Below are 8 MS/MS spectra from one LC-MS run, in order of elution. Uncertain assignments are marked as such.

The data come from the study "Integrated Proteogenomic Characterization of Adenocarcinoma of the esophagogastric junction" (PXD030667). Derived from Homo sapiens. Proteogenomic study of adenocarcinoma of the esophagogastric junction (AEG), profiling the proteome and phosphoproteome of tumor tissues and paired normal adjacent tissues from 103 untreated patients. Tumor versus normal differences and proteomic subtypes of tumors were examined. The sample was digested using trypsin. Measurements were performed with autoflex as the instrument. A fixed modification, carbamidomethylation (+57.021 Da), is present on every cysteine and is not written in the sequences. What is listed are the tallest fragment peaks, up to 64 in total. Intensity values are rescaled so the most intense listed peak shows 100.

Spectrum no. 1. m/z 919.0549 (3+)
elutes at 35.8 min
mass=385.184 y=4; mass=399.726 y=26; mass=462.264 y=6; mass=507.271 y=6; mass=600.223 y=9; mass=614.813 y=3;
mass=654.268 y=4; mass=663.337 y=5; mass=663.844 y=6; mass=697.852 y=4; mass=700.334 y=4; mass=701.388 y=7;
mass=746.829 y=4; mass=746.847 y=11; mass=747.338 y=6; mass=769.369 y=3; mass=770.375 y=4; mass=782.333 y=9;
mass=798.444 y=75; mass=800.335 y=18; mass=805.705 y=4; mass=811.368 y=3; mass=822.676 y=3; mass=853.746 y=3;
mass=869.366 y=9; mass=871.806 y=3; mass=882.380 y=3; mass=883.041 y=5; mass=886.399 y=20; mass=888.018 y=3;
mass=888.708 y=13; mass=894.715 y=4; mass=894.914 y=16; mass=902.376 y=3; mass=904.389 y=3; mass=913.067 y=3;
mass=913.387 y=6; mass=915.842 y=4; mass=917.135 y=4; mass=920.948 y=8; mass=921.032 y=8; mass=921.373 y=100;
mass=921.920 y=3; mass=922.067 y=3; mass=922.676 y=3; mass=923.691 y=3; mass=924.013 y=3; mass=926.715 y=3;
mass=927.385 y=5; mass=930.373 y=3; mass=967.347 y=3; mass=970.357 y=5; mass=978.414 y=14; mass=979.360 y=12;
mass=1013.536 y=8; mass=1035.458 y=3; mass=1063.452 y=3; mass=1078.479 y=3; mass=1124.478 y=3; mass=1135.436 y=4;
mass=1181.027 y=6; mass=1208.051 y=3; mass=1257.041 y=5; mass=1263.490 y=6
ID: DQPDGSSLS[+79.9663]PAQS[+79.9663]PSQSQPPAASSLR, probability 0.85 or DQPDGSSLS[+79.9663]PAQSPS[+79.9663]QSQPPAASSLR, probability 0.05
Theoretical neutral mass: 2754.1535 Da | Cleavages seen: 11 of 25
Fragment assignments (top candidate):
* 462.26 = y4
* 701.39 = y7
* 798.44 = y8
* 399.73 = y8^2+
* 1013.54 = y10
* 507.27 = y10^2+
* 614.81 = y12^2+
* 663.34 = y13^2+
* 746.85 = y14^2+
* 894.91 = y17^2+
* 978.41 = y18^2+
* 1078.48 = y20^2+
* 600.22 = b6
* 800.34 = b8
* 967.35 = b9
* 1135.44 = b11
* 1263.49 = b12
* 697.85 = y14-H3PO4^2+
* 782.33 = b8-H2O
* 869.37 = b9-H3PO4
* 886.40 = precursor-H3PO4^3+
* 913.07 = precursor-H2O^3+
* 913.39 = precursor-NH3^3+
* 663.84 = y13^2+ M+1

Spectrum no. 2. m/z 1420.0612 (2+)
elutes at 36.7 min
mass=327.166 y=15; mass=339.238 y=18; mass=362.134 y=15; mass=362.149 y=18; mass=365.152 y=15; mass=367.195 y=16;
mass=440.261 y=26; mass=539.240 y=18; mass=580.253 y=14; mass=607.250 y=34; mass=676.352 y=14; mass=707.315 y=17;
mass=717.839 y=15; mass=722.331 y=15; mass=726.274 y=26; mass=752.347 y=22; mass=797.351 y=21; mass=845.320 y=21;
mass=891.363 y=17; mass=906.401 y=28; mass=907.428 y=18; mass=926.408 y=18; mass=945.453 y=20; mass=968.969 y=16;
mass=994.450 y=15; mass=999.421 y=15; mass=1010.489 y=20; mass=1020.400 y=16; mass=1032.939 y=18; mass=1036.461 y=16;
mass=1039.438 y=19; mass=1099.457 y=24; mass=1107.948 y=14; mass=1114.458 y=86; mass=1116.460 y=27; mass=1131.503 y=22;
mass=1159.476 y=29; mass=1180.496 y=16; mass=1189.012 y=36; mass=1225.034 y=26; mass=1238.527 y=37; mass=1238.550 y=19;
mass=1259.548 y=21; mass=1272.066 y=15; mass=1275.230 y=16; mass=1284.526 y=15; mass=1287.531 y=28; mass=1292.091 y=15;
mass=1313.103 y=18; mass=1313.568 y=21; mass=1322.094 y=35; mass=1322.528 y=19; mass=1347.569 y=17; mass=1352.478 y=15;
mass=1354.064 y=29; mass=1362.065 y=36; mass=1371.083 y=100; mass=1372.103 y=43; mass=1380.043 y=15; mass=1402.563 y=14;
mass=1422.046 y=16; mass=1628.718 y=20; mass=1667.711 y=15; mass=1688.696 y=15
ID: S[+79.9663]RTLS[+79.9663]QSSESGTLSSGPPGHTMEVSC, probability 0.55 or S[+79.9663]RTLSQSSESGTLS[+79.9663]SGPPGHTMEVSC, probability 0.05
Fragment assignments (top candidate):
* 726.27 = y6
* 1114.46 = y10
* 1107.95 = b21^2+
* 1287.53 = b24^2+
* 845.32 = y7-H2O
* 440.26 = b4-H3PO4
* 607.25 = b5-H3PO4
* 1189.01 = b23-H3PO4^2+
* 1238.53 = b24-H3PO4^2+
* 1322.53 = b25-NH3^2+
* 1371.08 = precursor-H3PO4^2+
* 362.13 = int TME

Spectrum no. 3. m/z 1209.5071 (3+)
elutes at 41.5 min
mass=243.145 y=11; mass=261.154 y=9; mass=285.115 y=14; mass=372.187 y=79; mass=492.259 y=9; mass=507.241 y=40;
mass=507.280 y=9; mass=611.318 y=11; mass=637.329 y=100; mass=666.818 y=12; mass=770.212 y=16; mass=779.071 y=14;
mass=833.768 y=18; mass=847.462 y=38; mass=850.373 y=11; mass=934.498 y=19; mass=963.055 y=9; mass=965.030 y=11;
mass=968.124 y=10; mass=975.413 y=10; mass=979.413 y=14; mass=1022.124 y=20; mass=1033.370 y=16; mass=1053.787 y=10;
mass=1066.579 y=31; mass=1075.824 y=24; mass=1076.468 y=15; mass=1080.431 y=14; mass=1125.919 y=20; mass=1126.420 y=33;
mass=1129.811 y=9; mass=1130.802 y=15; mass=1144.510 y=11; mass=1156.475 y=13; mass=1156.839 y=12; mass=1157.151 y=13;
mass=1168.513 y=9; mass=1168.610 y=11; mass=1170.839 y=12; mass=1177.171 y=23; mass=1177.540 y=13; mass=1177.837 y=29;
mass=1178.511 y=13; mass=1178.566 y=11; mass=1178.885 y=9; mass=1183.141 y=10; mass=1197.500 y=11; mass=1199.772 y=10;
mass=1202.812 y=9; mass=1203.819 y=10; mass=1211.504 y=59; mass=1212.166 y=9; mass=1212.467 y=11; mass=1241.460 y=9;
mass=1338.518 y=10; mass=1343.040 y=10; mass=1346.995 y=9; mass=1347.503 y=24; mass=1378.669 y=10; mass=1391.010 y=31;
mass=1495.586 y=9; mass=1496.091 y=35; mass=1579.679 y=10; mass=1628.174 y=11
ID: ATAQPPAPLSPDSGSPSPDSGS[+79.9663]AS[+79.9663]PVEEEDVGSSEK, probability 0.15 or ATAQPPAPLSPDSGSPSPDS[+79.9663]GSAS[+79.9663]PVEEEDVGSSEK, probability 0.10 or ATAQPPAPLSPDSGS[+79.9663]PSPDSGSAS[+79.9663]PVEEEDVGSSEK, probability 0.10 or ATAQPPAPLSPDSGSPS[+79.9663]PDSGSAS[+79.9663]PVEEEDVGSSEK, probability 0.10
Fragment assignments (top candidate):
* 507.24 = y5
* 850.37 = y8
* 979.41 = y9
* 1033.37 = y19^2+
* 1347.00 = y26^2+
* 1495.59 = y29^2+
* 1628.17 = y32^2+
* 372.19 = b4
* 637.33 = b7
* 847.46 = b9
* 934.50 = b10
* 1338.52 = y26-NH3^2+
* 1203.82 = precursor-NH3^3+
* 1347.50 = y26^2+ M+1

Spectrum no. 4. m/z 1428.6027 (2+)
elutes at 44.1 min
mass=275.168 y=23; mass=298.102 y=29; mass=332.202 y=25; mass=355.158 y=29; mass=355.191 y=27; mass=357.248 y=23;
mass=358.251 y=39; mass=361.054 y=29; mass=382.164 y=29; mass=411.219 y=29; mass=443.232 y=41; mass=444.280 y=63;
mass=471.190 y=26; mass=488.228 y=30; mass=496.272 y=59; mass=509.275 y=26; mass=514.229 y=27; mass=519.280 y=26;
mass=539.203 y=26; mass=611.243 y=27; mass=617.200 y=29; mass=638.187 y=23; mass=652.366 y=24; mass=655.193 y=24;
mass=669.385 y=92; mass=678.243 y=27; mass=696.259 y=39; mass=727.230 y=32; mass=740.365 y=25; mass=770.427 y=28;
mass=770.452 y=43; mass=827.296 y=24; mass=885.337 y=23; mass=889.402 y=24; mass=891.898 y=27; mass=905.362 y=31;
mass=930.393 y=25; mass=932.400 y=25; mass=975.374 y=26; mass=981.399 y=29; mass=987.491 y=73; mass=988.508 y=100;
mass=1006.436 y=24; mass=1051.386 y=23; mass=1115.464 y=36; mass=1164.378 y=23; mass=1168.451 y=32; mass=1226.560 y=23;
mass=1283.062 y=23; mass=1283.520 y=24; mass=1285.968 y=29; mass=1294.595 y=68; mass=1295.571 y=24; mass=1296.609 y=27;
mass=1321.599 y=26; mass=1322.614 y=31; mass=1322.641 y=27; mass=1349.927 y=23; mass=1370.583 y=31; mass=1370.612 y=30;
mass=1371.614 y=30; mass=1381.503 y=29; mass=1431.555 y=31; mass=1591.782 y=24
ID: T[+79.9663]ASISSS[+79.9663]PSEGTPTVGSYGCTPQSLPK, probability 0.20 or TASIS[+79.9663]SS[+79.9663]PSEGTPTVGSYGCTPQSLPK, probability 0.15 or TAS[+79.9663]ISSS[+79.9663]PSEGTPTVGSYGCTPQSLPK, probability 0.10 or T[+79.9663]ASISS[+79.9663]SPSEGTPTVGSYGCTPQSLPK, probability 0.10
Fragment assignments (top candidate):
* 357.25 = y3
* 444.28 = y4
* 669.39 = y6
* 770.45 = y7
* 987.49 = y9
* 1294.60 = y12
* 1591.78 = y15
* 1164.38 = b11
* 652.37 = y6-NH3
* 355.19 = b4-H3PO4
* 696.26 = b7-H3PO4

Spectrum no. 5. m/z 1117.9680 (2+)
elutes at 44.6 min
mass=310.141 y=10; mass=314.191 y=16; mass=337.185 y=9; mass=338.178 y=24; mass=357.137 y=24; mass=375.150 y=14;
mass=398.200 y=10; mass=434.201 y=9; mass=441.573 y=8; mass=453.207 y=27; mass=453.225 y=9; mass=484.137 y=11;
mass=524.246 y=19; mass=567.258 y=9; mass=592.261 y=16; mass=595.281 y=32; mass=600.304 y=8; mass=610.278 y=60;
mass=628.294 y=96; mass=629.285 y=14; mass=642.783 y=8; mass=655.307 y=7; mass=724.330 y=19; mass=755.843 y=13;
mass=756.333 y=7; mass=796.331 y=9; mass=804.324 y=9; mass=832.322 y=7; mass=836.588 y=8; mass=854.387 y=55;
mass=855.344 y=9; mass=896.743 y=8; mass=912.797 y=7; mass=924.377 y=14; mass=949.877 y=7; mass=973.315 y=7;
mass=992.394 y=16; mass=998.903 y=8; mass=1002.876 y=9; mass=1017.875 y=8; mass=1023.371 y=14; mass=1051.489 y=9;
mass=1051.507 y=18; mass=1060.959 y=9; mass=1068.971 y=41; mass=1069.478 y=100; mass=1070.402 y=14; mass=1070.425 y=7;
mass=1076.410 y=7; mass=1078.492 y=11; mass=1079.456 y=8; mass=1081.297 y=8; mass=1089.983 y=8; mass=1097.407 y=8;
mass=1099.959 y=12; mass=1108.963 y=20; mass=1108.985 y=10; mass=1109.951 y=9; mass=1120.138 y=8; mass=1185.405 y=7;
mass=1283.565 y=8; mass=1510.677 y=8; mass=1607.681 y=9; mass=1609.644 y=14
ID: GPVSGTEPEPVYS[+79.9663]MEAADYR, probability 0.98
Theoretical neutral mass: 2233.9239 Da | Cleavages seen: 9 of 19
Fragment assignments:
* 338.18 = y2
* 453.21 = y3
* 524.25 = y4
* 595.28 = y5
* 724.33 = y6
* 1185.41 = y9
* 804.32 = y13^2+
* 398.20 = b5
* 628.29 = b7
* 854.39 = b9
* 924.38 = y8-H3PO4
* 1283.57 = y11-H3PO4
* 610.28 = b7-H2O
* 1068.97 = precursor-H3PO4^2+
* 1108.96 = precursor-H2O^2+
* 375.15 = int SGTE
* 1069.48 = precursor-H3PO4^2+ M+1

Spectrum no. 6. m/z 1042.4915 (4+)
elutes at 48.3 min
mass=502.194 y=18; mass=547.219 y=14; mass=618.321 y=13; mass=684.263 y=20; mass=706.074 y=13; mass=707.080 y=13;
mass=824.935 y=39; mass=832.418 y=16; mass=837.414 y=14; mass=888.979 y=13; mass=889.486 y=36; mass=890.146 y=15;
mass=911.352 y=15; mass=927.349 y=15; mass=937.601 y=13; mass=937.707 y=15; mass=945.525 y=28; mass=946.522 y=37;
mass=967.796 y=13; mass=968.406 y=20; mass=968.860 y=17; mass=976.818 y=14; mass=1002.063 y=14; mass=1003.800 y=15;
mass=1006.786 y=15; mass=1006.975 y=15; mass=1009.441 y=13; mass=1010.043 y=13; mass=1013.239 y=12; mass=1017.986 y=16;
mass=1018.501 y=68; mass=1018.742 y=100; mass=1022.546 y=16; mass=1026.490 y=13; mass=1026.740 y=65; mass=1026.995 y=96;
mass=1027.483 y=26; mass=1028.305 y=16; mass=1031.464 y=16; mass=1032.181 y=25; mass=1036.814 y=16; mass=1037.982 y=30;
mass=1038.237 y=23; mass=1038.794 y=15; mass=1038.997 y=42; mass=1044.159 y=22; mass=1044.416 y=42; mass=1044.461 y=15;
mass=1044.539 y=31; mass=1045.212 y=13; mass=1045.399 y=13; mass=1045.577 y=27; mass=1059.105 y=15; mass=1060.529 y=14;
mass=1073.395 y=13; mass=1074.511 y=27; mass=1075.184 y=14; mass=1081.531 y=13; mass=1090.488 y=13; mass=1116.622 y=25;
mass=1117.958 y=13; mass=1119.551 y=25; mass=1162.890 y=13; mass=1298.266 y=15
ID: GSY[+79.9663]M[+15.9949]EVEDNRSQVETDDLILKPGVVHVIDVDRGEEK, probability 0.40 or GS[+79.9663]YM[+15.9949]EVEDNRSQVETDDLILKPGVVHVIDVDRGEEK, probability 0.25 or GSYM[+15.9949]EVEDNRS[+79.9663]QVETDDLILKPGVVHVIDVDRGEEK, probability 0.15 or GSYM[+15.9949]EVEDNRSQVET[+79.9663]DDLILKPGVVHVIDVDRGEEK, probability 0.05
Fragment assignments (top candidate):
* 618.32 = y5
* 832.42 = y7
* 1060.53 = y9
* 824.94 = y15^2+
* 888.98 = y16^2+
* 945.53 = y17^2+
* 1002.06 = y18^2+
* 706.07 = y19^3+
* 911.35 = b15^2+
* 968.86 = b16^2+
* 1017.99 = precursor-H3PO4^4+
* 1026.49 = precursor-CH4SO^4+
* 1037.98 = precursor-H2O^4+
* 1038.24 = precursor-NH3^4+

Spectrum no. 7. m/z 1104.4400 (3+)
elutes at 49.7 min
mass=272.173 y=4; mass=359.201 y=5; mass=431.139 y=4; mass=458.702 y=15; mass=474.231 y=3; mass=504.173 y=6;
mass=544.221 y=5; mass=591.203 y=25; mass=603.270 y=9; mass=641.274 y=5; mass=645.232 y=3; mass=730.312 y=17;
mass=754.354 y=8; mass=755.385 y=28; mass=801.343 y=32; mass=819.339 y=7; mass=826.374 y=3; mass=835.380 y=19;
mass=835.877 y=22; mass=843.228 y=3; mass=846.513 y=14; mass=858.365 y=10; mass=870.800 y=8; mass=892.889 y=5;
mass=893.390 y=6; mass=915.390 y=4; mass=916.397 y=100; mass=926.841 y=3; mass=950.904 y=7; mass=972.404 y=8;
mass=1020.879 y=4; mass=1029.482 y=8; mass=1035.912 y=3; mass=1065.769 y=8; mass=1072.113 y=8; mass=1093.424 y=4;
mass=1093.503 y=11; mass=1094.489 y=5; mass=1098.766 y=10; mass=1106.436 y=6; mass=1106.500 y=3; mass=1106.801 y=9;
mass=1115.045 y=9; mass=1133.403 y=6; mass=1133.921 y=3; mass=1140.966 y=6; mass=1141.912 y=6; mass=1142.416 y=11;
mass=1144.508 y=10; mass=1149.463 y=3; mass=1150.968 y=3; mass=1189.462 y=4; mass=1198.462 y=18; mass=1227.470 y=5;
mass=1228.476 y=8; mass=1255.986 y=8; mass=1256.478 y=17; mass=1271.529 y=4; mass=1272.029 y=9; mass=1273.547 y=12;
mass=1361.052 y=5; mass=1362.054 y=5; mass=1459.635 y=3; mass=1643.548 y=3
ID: MQEDSPLGGGSS[+79.9663]GEDDPLGEEDLPSEEDSPR, probability 0.55 or MQEDSPLGGGS[+79.9663]SGEDDPLGEEDLPSEEDSPR, probability 0.45
Fragment assignments (top candidate):
* 272.17 = y2
* 359.20 = y3
* 474.23 = y4
* 603.27 = y5
* 819.34 = y7
* 916.40 = y8
* 458.70 = y8^2+
* 1029.48 = y9
* 1144.51 = y10
* 1273.55 = y11
* 1459.64 = y13
* 730.31 = y13^2+
* 835.38 = y15^2+
* 892.89 = y16^2+
* 1227.47 = y23^2+
* 1255.99 = y24^2+
* 1361.05 = y26^2+
* 504.17 = b4
* 591.20 = b5
* 801.34 = b7
* 858.37 = b8
* 915.39 = b9
* 972.40 = b10
* 826.37 = y15-H2O^2+
* 1098.77 = precursor-NH3^3+
* 431.14 = int GEED
* 641.27 = int PLGEED
* 645.23 = int PSEEDS
* 835.88 = y15^2+ M+1
* 893.39 = y16^2+ M+1
* 1256.48 = y24^2+ M+1

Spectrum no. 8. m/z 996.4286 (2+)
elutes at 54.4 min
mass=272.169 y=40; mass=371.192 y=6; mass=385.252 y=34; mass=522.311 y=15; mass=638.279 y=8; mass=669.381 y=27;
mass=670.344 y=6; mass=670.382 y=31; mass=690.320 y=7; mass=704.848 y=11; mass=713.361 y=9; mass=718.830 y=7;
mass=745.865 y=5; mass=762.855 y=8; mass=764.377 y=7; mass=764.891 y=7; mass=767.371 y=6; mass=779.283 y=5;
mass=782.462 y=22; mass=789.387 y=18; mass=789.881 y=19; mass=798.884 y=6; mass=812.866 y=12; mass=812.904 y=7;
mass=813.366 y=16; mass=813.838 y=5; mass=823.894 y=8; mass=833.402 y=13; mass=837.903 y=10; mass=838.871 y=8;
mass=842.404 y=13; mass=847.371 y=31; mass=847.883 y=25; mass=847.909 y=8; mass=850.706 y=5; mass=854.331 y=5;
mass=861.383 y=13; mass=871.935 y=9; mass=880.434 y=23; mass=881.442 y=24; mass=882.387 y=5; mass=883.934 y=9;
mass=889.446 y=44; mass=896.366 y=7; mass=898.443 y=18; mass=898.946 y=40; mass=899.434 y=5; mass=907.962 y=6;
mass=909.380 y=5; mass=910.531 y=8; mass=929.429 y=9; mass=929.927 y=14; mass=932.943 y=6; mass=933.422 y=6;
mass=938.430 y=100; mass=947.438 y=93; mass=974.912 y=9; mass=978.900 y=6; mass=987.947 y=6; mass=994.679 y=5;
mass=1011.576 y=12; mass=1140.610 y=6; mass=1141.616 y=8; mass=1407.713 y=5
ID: LSS[+79.9663]TSS[+79.9663]EETQLFHIPR, probability 0.80 or LSS[+79.9663]TS[+79.9663]SEETQLFHIPR, probability 0.05 or LSST[+79.9663]SS[+79.9663]EETQLFHIPR, probability 0.05
Fragment assignments (top candidate):
* 272.17 = y2
* 385.25 = y3
* 522.31 = y4
* 669.38 = y5
* 782.46 = y6
* 910.53 = y7
* 1011.58 = y8
* 1140.61 = y9
* 718.83 = y11^2+
* 812.87 = y13^2+
* 896.37 = y14^2+
* 909.38 = b15^2+
* 713.36 = y12-H3PO4^2+
* 847.37 = y14-H3PO4^2+
* 371.19 = b4-H3PO4
* 947.44 = precursor-H3PO4^2+
* 813.37 = y13^2+ M+1
* 1141.62 = y9 M+1